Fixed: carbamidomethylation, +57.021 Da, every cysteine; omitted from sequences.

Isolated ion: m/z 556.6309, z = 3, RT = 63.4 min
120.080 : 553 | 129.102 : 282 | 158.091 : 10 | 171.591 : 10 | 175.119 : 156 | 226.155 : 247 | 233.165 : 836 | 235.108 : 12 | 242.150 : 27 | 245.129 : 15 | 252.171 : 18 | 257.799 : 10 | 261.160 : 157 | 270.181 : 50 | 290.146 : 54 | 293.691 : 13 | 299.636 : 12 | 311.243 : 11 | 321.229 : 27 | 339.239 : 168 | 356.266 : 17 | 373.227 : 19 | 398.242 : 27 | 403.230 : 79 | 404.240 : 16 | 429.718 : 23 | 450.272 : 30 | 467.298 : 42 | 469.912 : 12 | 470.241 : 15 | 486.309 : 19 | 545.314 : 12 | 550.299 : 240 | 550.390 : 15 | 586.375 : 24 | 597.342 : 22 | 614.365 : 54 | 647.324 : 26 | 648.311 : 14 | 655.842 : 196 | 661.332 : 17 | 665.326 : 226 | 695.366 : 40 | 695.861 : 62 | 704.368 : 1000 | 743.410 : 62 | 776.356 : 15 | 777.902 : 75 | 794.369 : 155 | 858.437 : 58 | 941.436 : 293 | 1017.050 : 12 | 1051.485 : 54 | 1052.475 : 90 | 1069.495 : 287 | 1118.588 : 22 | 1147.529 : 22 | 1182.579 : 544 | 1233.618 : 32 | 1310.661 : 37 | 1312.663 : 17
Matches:
  LFPKLQFEDFIDR (confidence 99%)
Modified residues: none; Chemical formula: C80H118N18O21; Calculated monoisotopic mass: 1666.8719 Da; Precursor mass error: -0.6 ppm; Explained intensity: 87%; Backbone bonds with an ion: 12 of 12; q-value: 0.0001; Protein: TIMELESS-interacting protein (TIPIN, Q9BVW5); Protein positions: 114-126; Species: Homo sapiens; Order taken from the database: none
Assignments:
120.080 : 553 (imm F) | 129.102 : 282 (?) | 158.091 : 10 (y1-NH3) | 171.591 : 10 (?) | 175.119 : 156 (y1) | 226.155 : 247 (int(PK)) | 233.165 : 836 (a2) | 235.108 : 12 (?) | 242.150 : 27 (int(LQ)) | 245.129 : 15 (int(FP)) | 252.171 : 18 (?) | 257.799 : 10 (?) | 261.160 : 157 (b2) | 270.181 : 50 (?) | 290.146 : 54 (y2) | 293.691 : 13 (?) | 299.636 : 12 (?) | 311.243 : 11 (?) | 321.229 : 27 (?) | 339.239 : 168 (int(PKL)) | 356.266 : 17 (?) | 373.227 : 19 (?) | 398.242 : 27 (?) | 403.230 : 79 (y3) | 404.240 : 16 (?) | 429.718 : 23 (?) | 450.272 : 30 (?) | 467.298 : 42 (int(PKLQ)) | 469.912 : 12 (y11+++) | 470.241 : 15 (?) | 486.309 : 19 (b4) | 545.314 : 12 (?) | 550.299 : 240 (y4) | 550.390 : 15 (?) | 586.375 : 24 (?) | 597.342 : 22 (?) | 614.365 : 54 (int(PKLQF)) | 647.324 : 26 (?) | 648.311 : 14 (?) | 655.842 : 196 (y10++) | 661.332 : 17 (?) | 665.326 : 226 (y5) | 695.366 : 40 (y11-H2O++) | 695.861 : 62 (y11-NH3++) | 704.368 : 1000 (y11++) | 743.410 : 62 (int(PKLQFE)) | 776.356 : 15 (y6-H2O) | 777.902 : 75 (y12++) | 794.369 : 155 (y6) | 858.437 : 58 (?) | 941.436 : 293 (y7) | 1017.050 : 12 (?) | 1051.485 : 54 (y8-H2O) | 1052.475 : 90 (y8-NH3) | 1069.495 : 287 (y8) | 1118.588 : 22 (b9) | 1147.529 : 22 (?) | 1182.579 : 544 (y9) | 1233.618 : 32 (?) | 1310.661 : 37 (?) | 1312.663 : 17 (?)

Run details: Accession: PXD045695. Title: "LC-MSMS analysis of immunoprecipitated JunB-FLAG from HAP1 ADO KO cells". The sample was prepared from Homo sapiens. The study asks whether N-terminal cysteine proteins are acetylated by NatA or oxidised by the oxygen-sensing enzyme ADO. Here, FLAG-tagged JunB was immunoprecipitated from ADO knockout HAP1 cells treated with control siRNA or siRNA against NAA10 or NAA20, with two biological replicates each. The JunB N-terminal acetylation status was then determined by LC-MS/MS. The sample: strain: HAP1; material: cells; genotype: ADO knockout, transfected with JUNB-FLAG plasmid; health: chronic myelogenous leukemia derived cell line; treatment: non-targeting control siRNA; dose: 25 nM siRNA; medium: IMDM; extract: JUNB-FLAG immunoprecipitation (Flag-Trap), Arg-C digest. MS2 spectra: HCD, acquired on Orbitrap Eclipse.